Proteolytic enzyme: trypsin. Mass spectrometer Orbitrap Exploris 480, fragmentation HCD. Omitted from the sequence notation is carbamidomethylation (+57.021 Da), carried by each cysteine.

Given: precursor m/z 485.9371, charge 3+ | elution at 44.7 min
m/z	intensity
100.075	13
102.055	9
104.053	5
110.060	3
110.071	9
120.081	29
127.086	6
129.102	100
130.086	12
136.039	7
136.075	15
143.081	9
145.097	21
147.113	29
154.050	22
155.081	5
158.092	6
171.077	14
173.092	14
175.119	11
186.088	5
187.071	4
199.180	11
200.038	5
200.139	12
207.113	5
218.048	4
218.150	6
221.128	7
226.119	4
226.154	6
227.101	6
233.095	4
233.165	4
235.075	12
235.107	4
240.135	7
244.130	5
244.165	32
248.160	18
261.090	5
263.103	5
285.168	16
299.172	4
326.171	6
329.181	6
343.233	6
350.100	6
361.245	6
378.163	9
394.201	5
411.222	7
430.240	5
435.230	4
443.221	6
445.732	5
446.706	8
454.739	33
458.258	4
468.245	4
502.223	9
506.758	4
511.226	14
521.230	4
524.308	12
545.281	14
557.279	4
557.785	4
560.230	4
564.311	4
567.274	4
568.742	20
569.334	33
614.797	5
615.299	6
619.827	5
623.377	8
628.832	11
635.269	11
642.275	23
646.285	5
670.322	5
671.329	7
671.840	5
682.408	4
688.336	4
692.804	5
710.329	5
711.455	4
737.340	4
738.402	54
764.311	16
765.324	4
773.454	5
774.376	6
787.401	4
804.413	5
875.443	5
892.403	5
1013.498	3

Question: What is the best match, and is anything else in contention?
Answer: AKEMADKLPEVPK (90%)

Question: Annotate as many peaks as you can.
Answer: y1 = 147.11, y2 = 244.17, y3 = 343.23, y5 = 569.33, y5(2+) = 285.17, y6 = 682.41, y10(2+) = 564.31, y11(2+) = 628.83, b2 = 200.14, b3 = 329.18, b6 = 646.29, b7 = 774.38, b10(2+) = 557.28, y1-18 = 129.10, y1-17 = 130.09, y2-18 = 226.15, y11-18(2+) = 619.83, b8-18(2+) = 435.23, immonium E = 102.06, immonium M = 104.05, b10(2+)+i = 557.79
Likely also present: SM(+15.99)DVYITK, charge 2, m/z 486.74; its peaks: b2 = 235.08, y2 = 248.16, b3 = 350.10, y3 = 361.25, y4 = 524.31, y5 = 623.38, y6 = 738.40